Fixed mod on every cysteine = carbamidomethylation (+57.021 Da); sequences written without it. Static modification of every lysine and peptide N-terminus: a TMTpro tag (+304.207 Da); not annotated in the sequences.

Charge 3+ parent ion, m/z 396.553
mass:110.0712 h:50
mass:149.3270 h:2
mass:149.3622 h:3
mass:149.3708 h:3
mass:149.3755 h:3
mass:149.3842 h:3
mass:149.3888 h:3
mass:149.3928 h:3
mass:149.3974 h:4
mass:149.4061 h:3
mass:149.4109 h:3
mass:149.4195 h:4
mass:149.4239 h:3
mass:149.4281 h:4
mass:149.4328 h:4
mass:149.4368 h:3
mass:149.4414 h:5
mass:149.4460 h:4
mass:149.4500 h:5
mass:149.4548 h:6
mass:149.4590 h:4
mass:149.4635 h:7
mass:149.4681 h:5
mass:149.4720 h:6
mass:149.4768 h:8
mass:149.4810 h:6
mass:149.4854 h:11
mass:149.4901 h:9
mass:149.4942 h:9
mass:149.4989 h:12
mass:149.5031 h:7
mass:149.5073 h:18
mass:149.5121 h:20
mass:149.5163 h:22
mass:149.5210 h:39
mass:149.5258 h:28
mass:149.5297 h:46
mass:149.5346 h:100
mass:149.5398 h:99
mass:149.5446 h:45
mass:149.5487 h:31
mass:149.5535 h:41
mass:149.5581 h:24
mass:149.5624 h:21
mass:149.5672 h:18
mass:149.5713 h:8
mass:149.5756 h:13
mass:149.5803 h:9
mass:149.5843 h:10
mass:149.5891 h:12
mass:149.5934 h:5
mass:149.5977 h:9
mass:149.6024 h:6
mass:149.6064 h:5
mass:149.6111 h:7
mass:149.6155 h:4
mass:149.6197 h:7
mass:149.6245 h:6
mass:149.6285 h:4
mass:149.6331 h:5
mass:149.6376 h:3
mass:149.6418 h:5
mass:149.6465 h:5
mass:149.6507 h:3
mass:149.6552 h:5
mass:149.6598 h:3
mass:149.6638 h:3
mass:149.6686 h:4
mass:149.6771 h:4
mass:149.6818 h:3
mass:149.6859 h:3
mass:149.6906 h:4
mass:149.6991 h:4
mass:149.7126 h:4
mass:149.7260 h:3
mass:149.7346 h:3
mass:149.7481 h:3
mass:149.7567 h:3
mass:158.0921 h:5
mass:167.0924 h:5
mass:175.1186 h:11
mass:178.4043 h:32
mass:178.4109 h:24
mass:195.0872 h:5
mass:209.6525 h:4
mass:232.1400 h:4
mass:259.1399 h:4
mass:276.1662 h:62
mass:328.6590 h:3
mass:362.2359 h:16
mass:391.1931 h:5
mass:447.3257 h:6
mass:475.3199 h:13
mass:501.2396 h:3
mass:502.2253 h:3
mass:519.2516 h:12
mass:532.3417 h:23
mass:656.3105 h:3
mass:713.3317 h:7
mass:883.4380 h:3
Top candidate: GLGHQDTR 0.99
PTMs: only the fixed ones; Chemical formula: C43[13C]7H83N15[15N]2O16; Calculated monoisotopic mass: 1186.6379 Da; From protein: Mitochondrial Rho GTPase 2 (RHOT2, Q8IXI1); Species: Homo sapiens; Neutral mass: 1186.637 Da; Order not shown by the fragments: none
Fragment assignments: immonium H at 110.0712 | y(1)-NH3 at 158.0921 | y(1) at 175.1186 | y(2)-NH3 at 259.1399 | y(2) at 276.1662 | y(5)++ at 328.6590 | b(1) at 362.2359 | y(3) at 391.1931 | a(2) at 447.3257 | b(2) at 475.3199 | y(4)-H2O at 501.2396 | y(4)-NH3 at 502.2253 | y(4) at 519.2516 | b(3) at 532.3417 | y(5) at 656.3105 | y(6) at 713.3317

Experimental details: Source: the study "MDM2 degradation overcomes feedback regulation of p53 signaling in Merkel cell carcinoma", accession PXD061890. Sample from Homo sapiens. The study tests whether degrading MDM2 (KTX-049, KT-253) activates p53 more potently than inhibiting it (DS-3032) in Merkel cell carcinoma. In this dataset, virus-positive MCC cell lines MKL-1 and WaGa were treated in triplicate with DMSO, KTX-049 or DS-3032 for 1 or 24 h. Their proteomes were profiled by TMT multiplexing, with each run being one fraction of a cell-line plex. The digestion used trypsin. MS instrument: Orbitrap Fusion Lumos | fragmentation: HCD.